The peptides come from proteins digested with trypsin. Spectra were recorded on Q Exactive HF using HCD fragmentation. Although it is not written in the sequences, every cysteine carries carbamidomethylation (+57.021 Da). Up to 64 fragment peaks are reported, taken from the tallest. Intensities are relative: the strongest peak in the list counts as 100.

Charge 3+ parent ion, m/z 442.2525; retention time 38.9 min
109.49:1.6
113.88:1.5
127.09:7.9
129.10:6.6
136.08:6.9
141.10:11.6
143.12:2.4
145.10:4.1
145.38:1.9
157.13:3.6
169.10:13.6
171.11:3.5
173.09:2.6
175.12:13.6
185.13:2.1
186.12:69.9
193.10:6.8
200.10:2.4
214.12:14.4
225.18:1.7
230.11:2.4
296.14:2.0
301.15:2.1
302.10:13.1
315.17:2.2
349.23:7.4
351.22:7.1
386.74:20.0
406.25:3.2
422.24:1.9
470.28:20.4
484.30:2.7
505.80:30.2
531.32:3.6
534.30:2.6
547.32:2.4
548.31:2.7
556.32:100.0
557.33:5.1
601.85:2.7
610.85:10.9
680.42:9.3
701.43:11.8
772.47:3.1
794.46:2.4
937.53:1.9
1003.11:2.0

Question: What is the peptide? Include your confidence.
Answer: NVTAGANPVGIRR
Est. probability: 99%
Close rivals: none

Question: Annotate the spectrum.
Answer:
* 143.12 = int(GI-CO)
* 145.10 = int(TA-CO)
* 171.11 = int(GI)
* 173.09 = int(TA)
* 175.12 = y1
* 186.12 = a2
* 200.10 = int(AGA)
* 214.12 = b2
* 230.11 = int(TAG)
* 301.15 = int(TAGA)
* 315.17 = b3
* 349.23 = y6++
* 406.25 = y7++
* 470.28 = y9++
* 484.30 = y4-NH3
* 505.80 = y10++
* 547.32 = y11-H2O++
* 556.32 = y11++
* 680.42 = y6-NH3
* 794.46 = y7-NH3

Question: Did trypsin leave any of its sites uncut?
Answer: No cut occurred after R12, so the count is 1.

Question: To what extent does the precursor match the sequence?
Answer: The calculated m/z equals 442.2530; accordingly, the error equals -1.1 ppm.